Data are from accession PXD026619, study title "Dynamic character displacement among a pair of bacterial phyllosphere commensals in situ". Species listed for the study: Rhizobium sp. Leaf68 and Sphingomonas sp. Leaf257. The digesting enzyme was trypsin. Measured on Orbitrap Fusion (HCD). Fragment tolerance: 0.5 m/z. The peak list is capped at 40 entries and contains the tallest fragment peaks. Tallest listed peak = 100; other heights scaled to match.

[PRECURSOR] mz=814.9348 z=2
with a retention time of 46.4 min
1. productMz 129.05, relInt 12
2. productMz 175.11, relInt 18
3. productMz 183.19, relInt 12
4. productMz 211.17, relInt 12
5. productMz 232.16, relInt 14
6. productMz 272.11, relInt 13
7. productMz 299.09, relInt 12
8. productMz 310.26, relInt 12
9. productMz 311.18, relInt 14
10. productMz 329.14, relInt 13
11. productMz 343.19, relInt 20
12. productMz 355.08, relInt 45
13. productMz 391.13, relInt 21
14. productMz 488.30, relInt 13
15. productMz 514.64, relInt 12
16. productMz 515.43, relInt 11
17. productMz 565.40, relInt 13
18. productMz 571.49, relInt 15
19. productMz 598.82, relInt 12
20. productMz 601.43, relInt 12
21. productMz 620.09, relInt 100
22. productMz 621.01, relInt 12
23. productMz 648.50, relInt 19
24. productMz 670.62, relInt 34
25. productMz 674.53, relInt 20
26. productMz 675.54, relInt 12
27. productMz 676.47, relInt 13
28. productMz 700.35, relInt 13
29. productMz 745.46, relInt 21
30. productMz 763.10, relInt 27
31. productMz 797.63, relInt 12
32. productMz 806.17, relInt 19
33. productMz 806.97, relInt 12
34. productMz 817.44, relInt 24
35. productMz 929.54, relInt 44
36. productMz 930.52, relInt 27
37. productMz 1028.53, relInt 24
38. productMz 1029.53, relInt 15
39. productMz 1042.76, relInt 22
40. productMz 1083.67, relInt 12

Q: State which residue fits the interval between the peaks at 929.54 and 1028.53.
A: Here the gap is 98.99, a match for valine (V) with its residue mass of 99.07.

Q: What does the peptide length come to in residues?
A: Number of residues: 16.

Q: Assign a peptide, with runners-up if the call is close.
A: SSDTPIVLAANKAEGR
Confidence in the match: very high

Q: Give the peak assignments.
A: {"b2 or y1": 175.11, "y2": 232.16, "b3-H2O": 272.11, "y3-H2O": 343.19, "b4": 391.13, "b5": 488.30, "y11(2+)": 571.49, "b6": 601.43, "y12(2+)": 620.09, "y13(2+)": 670.62, "y6": 674.53, "b7": 700.35, "y7": 745.46, "prec-H2O(2+)": 806.17, "y9": 929.54, "y9 13C": 930.52, "y10": 1028.53, "y10 13C": 1029.53}

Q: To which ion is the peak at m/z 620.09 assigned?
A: m/z 620.09 is assigned as y12(2+), that is, the last 12 residues (PIVLAANKAEGR), charge 2+.

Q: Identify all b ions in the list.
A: b4, b5, b6 and b7.